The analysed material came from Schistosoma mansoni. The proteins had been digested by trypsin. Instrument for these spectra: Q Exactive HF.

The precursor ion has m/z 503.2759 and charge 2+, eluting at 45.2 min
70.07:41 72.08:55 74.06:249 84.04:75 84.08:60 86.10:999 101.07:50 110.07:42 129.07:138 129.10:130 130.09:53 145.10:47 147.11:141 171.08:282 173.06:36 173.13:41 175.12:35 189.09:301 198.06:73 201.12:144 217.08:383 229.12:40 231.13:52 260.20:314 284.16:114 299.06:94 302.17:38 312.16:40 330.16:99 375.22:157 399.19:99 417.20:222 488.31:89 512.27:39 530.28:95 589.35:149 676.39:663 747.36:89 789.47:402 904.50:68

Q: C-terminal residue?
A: Residue: lysine (K).

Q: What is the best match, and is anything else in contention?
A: TDISTLDLK, confident, 99%

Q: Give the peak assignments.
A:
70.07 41 unknown
72.08 55 unknown
74.06 249 a1
84.04 75 unknown
84.08 60 imm K-NH3
86.10 999 imm L/I
101.07 50 unknown
110.07 42 unknown
129.07 138 unknown
129.10 130 y1-H2O
130.09 53 y1-NH3
145.10 47 unknown
147.11 141 y1
171.08 282 unknown
173.06 36 unknown
173.13 41 internal IS-CO
175.12 35 unknown
189.09 301 a2
198.06 73 unknown
201.12 144 internal IS
217.08 383 b2
229.12 40 internal DI
231.13 52 unknown
260.20 314 y2
284.16 114 unknown
299.06 94 unknown
302.17 38 a3
312.16 40 b3-H2O
330.16 99 b3
375.22 157 y3
399.19 99 b4-H2O
417.20 222 b4
488.31 89 y4
512.27 39 unknown
530.28 95 unknown
589.35 149 y5
676.39 663 y6
747.36 89 unknown
789.47 402 y7
904.50 68 y8

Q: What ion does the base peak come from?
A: The ion at m/z 86.10 is imm L/I, corresponding to the immonium ion of leucine or isoleucine.